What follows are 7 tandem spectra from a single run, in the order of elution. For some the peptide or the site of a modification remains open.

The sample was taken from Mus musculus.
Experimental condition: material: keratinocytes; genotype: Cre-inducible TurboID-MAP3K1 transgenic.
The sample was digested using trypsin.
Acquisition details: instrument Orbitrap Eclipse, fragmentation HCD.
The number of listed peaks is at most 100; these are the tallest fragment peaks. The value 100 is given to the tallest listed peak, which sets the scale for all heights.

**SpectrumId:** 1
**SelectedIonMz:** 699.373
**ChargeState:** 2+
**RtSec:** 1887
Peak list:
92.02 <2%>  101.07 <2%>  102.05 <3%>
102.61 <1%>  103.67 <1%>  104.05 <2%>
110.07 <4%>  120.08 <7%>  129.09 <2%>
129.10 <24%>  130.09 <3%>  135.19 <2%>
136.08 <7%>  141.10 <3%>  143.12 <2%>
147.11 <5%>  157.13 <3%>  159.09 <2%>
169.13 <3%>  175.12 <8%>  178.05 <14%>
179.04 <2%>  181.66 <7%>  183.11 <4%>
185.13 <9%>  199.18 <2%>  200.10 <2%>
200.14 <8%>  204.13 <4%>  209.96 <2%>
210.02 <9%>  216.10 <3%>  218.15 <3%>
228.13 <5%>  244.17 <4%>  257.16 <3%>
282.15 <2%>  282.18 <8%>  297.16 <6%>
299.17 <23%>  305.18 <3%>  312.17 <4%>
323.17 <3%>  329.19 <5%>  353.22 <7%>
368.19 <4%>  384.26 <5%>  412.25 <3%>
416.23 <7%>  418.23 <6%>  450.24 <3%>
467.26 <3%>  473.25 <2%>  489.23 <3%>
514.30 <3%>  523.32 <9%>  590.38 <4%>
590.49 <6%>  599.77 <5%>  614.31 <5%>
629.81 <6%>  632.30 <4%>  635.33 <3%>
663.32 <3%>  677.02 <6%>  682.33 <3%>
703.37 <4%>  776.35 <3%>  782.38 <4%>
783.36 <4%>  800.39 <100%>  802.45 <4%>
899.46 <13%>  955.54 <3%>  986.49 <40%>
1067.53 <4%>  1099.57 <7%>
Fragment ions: none made
Best hit: not identified

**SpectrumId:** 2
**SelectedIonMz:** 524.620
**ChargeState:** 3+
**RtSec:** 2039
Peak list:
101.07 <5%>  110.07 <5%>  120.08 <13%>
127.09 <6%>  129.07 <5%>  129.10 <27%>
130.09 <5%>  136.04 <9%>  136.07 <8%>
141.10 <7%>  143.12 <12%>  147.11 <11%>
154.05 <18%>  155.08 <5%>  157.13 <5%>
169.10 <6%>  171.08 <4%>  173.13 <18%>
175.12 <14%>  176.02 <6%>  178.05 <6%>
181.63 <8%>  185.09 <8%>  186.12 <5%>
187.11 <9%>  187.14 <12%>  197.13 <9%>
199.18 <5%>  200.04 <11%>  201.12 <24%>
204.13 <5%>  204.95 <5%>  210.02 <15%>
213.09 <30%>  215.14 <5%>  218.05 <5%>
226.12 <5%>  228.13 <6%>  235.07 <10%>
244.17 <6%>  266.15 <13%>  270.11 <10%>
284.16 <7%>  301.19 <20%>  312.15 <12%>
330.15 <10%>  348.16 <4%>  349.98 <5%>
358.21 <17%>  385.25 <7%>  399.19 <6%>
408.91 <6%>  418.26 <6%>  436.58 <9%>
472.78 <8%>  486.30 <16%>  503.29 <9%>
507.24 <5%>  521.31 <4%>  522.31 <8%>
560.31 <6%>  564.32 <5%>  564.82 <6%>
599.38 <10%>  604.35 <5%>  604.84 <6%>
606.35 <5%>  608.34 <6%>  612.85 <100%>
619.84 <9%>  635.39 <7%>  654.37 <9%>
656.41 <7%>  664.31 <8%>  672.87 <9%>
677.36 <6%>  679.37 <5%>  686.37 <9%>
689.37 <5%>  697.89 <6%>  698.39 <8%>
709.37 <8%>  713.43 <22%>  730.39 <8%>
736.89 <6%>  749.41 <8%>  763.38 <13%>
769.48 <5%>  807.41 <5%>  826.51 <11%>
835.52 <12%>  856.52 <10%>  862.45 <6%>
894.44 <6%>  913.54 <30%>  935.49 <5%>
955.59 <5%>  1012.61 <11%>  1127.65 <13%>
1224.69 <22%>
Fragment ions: 147.11 (y(1)+) | 244.17 (y(2)+) | 301.19 (y(3)+) | 486.30 (y(4)+) | 599.38 (y(5)+) | 713.43 (y(6)+) | 826.51 (y(7)+) | 913.54 (y(8)+) | 1012.61 (y(9)+) | 1127.65 (y(10)+) | 564.32 (y(10)++) | 1224.69 (y(11)+) | 612.85 (y(11)++) | 686.37 (y(12)++) | 201.12 (b(2)+) | 348.16 (b(3)+) | 129.10 (y(1)-H2O+) | 130.09 (y(1)-NH3+) | 284.16 (y(3)-NH3+) | 654.37 (y(12)-CH4SO++) | 677.36 (y(12)-H2O++) | 330.15 (b(3)-H2O+) | 173.13 (a(2)+) | 503.29 (prec-CH4SO+++) | 312.15 (PDV internal) | 399.19 (PDVS internal) | 564.82 (y(10)++ isotope)
Best hit: ISM(+15.99)PDVSLNLK(+57.02)GPK
Conf.: low
Next best: ISM(+15.99)PDVSLNLKGPK(+57.02) (very low)
The site of the modification is ambiguous.

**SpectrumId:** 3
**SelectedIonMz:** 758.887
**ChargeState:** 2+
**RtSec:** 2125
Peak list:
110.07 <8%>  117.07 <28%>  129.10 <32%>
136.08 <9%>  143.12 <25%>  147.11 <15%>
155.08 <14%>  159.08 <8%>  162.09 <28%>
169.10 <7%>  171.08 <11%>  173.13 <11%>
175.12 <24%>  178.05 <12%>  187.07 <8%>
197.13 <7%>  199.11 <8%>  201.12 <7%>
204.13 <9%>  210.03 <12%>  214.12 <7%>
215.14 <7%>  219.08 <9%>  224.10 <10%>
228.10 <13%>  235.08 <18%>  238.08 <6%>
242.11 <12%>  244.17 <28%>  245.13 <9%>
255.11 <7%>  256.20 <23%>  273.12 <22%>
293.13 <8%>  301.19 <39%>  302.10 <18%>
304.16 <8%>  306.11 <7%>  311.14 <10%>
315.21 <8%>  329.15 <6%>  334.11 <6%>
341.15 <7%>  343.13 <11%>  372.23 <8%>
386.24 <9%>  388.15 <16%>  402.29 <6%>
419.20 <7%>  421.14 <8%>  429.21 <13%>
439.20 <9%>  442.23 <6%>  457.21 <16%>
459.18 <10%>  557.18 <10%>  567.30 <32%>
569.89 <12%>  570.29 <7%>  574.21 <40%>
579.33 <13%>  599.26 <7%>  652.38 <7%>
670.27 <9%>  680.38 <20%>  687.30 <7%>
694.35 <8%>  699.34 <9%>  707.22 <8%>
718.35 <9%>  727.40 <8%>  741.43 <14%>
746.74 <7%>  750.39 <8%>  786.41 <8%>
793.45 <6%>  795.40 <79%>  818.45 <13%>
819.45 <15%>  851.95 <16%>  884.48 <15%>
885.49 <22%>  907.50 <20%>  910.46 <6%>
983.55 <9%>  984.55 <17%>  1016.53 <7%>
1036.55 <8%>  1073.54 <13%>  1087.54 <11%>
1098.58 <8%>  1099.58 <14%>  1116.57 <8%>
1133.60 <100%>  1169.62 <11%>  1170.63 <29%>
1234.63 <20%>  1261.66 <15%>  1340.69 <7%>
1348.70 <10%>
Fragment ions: 147.11 (y(1)+) | 244.17 (y(2)+) | 315.21 (y(3)+) | 386.24 (y(4)+) | 884.48 (y(8)+) | 983.55 (y(9)+) | 1098.58 (y(10)+) | 1169.62 (y(11)+) | 201.12 (b(2)+) | 419.20 (b(4)+) | 129.10 (y(1)-H2O+) | 173.13 (a(2)+)
Best hit: ISM(+15.99)ADVD(+57.02)LNVAAPK
Conf.: very low

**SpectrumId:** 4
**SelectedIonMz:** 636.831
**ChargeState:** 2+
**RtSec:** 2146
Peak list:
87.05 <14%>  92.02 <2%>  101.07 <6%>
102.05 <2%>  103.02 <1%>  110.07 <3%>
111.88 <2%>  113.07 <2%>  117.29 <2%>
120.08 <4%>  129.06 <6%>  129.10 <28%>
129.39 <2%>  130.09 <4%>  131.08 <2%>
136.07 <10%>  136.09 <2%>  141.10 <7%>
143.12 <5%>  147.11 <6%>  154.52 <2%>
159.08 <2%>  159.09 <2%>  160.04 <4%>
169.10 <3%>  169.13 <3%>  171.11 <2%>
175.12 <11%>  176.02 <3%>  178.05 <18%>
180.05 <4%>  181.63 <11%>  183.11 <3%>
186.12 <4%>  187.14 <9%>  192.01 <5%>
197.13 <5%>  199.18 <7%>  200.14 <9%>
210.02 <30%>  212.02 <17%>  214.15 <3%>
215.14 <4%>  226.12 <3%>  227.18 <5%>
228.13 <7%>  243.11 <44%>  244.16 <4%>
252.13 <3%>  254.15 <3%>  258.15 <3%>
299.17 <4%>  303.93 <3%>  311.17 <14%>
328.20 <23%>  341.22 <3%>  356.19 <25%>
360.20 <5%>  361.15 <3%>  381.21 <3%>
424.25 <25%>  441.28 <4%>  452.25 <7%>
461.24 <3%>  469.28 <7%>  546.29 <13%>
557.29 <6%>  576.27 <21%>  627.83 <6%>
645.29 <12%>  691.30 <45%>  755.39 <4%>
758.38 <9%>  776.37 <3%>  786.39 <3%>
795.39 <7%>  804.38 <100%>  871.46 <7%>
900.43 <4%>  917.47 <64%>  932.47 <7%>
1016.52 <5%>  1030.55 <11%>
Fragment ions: 175.12 (y(1)+) | 360.20 (y(3)+) | 461.24 (y(4)+) | 576.27 (y(5)+) | 691.30 (y(6)+) | 804.38 (y(7)+) | 917.47 (y(8)+) | 1030.55 (y(9)+) | 129.06 (b(2)+) | 243.11 (b(3)+) | 356.19 (b(4)+) | 469.28 (b(5)+) | 900.43 (y(8)-NH3+) | 452.25 (b(5)-NH3+) | 795.39 (b(8)-NH3+) | 101.07 (a(2)+) | 328.20 (a(4)+) | 441.28 (a(5)+) | 627.83 (prec-H2O++) | 131.08 (TG-CO internal) | 159.08 (TG internal) | 199.18 (LL-CO internal) | 200.14 (NL-CO internal) | 227.18 (LL internal) | 228.13 (NL internal) | 299.17 (ANL internal) | 341.22 (NLL internal) | 87.05 (imm N)
Best hit: GANLLIDS(+27.99)TGQR
Conf.: high
Next best: GANLLIDST(+27.99)GQR (very low)
The site of the modification is ambiguous.
Elemental formula: C52H89N17O20; Cleavages seen: 9 of 11; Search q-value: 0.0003; Species: Mus musculus

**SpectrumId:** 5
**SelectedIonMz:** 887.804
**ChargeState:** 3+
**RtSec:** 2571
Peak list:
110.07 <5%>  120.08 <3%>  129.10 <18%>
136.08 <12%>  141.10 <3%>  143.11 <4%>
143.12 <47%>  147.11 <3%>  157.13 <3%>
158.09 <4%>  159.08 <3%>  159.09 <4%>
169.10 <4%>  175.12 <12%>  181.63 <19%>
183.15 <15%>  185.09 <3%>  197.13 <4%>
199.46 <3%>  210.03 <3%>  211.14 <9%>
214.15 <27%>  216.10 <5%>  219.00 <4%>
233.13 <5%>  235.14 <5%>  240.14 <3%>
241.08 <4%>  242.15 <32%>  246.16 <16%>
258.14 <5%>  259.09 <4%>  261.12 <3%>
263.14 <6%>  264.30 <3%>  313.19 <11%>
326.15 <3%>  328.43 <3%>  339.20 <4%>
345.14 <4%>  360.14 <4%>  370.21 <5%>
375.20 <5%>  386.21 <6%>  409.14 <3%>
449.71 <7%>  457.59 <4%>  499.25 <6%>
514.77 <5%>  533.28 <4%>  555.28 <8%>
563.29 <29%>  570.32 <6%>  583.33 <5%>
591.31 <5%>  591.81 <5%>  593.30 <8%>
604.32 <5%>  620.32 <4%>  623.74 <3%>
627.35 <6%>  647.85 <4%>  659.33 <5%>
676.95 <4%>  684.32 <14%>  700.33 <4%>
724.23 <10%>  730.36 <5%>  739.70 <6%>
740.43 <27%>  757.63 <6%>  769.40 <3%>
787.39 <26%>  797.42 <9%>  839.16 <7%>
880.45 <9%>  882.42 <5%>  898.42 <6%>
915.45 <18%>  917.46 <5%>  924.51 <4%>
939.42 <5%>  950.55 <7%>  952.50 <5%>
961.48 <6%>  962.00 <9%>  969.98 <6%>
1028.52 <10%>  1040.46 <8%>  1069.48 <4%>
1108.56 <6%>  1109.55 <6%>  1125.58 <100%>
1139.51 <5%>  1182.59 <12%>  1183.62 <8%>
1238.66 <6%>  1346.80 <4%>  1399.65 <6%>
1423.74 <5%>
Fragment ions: 175.12 (y(1)+) | 246.16 (y(2)+) | 375.20 (y(3)+) | 593.30 (y(5)+) | 730.36 (y(6)+) | 787.39 (y(7)+) | 915.45 (y(8)+) | 1028.52 (y(9)+) | 514.77 (y(9)++) | 1125.58 (y(10)+) | 563.29 (y(10)++) | 1238.66 (y(11)+) | 961.48 (y(17)++) | 242.15 (b(2)+) | 313.19 (b(3)+) | 370.21 (b(4)+) | 499.25 (b(5)+) | 627.35 (b(6)+) | 740.43 (b(7)+) | 583.33 (b(11)++) | 647.85 (b(12)++) | 1423.74 (b(13)+) | 158.09 (y(1)-NH3+) | 898.42 (y(8)-NH3+) | 449.71 (y(8)-NH3++) | 1108.56 (y(10)-NH3+) | 952.50 (y(17)-H2O++) | 143.12 (a(1)+) | 214.15 (a(2)+) | 183.15 (IP-CO internal) | 211.14 (IP internal) | 216.10 (SQ internal) | 240.14 (EK-H2O internal) | 241.08 (EE-H2O internal) | 258.14 (EK internal) | 259.09 (EE internal) | 339.20 (PLQ internal) | 345.14 (SQE internal) | 555.28 (PLSQE internal) | 604.32 (PLQGHA internal) | 684.32 (PLSQEE internal) | 110.07 (imm H) | 120.08 (imm F)
Best hit: (+57.02)-IAAGEKIPLSQEEIPLQGHAFEAR
Conf.: moderate

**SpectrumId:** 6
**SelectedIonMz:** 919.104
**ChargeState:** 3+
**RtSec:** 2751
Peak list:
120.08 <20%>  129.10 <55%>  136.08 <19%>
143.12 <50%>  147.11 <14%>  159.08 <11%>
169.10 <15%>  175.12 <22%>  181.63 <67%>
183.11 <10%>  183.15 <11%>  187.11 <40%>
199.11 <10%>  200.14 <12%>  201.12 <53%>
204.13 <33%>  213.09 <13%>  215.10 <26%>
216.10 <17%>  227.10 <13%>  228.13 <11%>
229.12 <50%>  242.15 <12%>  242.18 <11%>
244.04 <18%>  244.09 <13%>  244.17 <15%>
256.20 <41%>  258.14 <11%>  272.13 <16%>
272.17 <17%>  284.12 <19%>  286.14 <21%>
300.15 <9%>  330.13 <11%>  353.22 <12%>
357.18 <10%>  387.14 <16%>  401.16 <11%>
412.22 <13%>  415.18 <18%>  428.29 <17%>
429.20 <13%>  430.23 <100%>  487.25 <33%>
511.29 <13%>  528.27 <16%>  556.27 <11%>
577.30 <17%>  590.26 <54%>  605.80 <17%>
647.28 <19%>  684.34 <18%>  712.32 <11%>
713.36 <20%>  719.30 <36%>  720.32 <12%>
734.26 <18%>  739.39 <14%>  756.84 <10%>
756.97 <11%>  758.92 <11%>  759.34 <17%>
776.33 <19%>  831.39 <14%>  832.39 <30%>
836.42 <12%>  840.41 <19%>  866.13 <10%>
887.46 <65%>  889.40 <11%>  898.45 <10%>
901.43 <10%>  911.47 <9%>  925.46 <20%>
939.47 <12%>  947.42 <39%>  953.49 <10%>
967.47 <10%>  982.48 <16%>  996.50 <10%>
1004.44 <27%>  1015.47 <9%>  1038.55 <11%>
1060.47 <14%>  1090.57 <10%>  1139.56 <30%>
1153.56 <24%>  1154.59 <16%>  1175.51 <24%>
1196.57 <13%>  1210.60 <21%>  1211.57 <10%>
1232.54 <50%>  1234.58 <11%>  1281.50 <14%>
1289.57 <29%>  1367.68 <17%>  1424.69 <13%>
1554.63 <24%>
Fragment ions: none made
Best hit: no reliable match

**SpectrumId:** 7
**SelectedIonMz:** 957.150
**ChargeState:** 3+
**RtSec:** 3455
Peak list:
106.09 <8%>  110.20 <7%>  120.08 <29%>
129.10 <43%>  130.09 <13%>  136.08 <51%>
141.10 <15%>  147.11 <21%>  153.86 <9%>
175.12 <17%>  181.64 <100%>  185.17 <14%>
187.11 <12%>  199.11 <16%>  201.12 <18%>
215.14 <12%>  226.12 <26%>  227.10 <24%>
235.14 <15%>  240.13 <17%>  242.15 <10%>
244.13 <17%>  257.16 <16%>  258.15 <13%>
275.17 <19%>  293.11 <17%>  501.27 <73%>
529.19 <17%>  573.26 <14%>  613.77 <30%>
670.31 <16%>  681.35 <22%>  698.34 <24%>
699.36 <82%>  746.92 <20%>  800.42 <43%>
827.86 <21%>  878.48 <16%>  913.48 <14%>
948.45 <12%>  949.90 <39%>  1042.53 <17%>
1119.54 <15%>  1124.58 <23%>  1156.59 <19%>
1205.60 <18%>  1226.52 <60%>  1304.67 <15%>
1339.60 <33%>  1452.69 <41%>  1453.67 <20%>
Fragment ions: 147.11 (y(1)+) | 275.17 (y(2)+) | 501.27 (y(4)+) | 699.36 (y(6)+) | 800.42 (y(7)+) | 913.48 (y(8)+) | 1042.53 (y(9)+) | 1205.60 (y(10)+) | 1304.67 (y(11)+) | 244.13 (b(2)+) | 698.34 (b(6)+) | 1226.52 (b(11)+) | 613.77 (b(11)++) | 1339.60 (b(12)+) | 670.31 (b(12)++) | 1452.69 (b(13)+) | 129.10 (y(1)-H2O+) | 130.09 (y(1)-NH3+) | 258.15 (y(2)-NH3+) | 681.35 (y(6)-H2O+) | 226.12 (b(2)-H2O+) | 227.10 (b(2)-NH3+) | 199.11 (TP internal) | 215.14 (LT internal) | 293.11 (YE internal) | 529.19 (PSDND internal) | 136.08 (imm Y)
Best hit: (+27.99)-SKPEDLPSDNDILIVYELTPTPEQK
Conf.: moderate
Next best: S(+27.99)KPEDLPSDNDILIVYELTPTPEQK (very low)
The site of the modification is ambiguous.
Species: Mus musculus